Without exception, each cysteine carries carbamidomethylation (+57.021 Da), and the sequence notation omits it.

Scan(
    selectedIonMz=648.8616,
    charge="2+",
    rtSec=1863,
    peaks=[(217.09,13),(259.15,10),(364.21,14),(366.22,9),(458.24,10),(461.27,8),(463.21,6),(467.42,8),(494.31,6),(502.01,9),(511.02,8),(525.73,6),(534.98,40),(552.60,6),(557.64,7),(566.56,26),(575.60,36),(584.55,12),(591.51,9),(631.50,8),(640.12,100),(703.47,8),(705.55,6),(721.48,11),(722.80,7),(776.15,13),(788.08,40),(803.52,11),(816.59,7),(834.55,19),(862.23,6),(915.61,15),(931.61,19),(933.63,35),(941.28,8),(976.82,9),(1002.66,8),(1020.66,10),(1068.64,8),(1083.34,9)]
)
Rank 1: EVHKKVIVSEE
Estimated confidence: 0.99
Lower-ranked matches: none in contention
Formula: C57H97N15O19; Theoretical neutral mass: 1295.7085 Da; Precursor mass error: +0.1 ppm; Explained intensity: 67%; Cleavages seen: 8 of 10; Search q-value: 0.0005; Measured neutral mass: 1295.709 Da; Order not shown by the fragments: K5-V6
Marked peaks: 640.12 -> parent-18^2+, 534.98 -> y(9)^2+, 575.60 -> b(10)^2+ or y(10)-18^2+, 933.63 -> b(8), 834.55 -> b(7), 931.61 -> y(8), 915.61 -> b(8)-18, 364.21 -> y(3), 584.55 -> y(10)^2+, 803.52 -> y(7), 721.48 -> b(6), 259.15 -> y(2)-18, 1020.66 -> b(9), 366.22 -> b(3), 1068.64 -> y(9), 703.47 -> b(6)-18, 511.02 -> b(9)^2+, 1002.66 -> b(9)-18, 467.42 -> b(8)^2+, 816.59 -> b(7)-18, 463.21 -> y(4), 494.31 -> b(4)

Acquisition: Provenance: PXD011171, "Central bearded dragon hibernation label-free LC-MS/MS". Taxon: Pogona vitticeps. Protease used: trypsin. Tandem mass spectra were obtained on Orbitrap Fusion Lumos. Fragment m/z values are accurate only to about 0.5.